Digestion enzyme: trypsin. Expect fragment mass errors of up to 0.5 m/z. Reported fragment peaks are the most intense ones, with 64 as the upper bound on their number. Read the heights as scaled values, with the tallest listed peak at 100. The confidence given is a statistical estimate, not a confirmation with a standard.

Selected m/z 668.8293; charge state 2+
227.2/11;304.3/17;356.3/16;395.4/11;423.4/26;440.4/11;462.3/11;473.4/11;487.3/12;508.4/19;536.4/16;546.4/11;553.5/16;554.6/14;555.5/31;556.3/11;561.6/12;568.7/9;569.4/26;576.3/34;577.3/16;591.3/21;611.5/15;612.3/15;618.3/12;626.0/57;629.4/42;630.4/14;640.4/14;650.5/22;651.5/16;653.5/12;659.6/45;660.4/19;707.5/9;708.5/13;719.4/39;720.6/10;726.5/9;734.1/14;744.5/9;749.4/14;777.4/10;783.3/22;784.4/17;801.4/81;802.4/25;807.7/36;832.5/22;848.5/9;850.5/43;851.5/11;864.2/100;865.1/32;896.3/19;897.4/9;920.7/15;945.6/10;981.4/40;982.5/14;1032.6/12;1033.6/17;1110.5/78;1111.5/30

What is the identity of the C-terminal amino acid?
K, that is, lysine.

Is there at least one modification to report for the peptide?
No, nothing to report.

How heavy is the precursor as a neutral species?
1335.644 Da, from (m/z − 1.00728) × 2.

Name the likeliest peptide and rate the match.
LLEMMQEDSLK - firm

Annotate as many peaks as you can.
b(2) at 227.2, b(3) at 356.3, y(4) at 462.3, b(4) at 487.3, y(5) at 591.3, y(10)++ at 612.3, b(5) at 618.3, precursor-H2O++ at 659.6, y(6) at 719.4, y(6) isotope at 720.6, y(7) at 850.5, y(7) isotope at 851.5, y(8) at 981.4, y(8) isotope at 982.5, y(9) at 1110.5, y(9) isotope at 1111.5

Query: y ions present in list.
y4, y5, y6, y7, y8, y9 and y10.

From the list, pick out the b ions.
b2, b3, b4 and b5.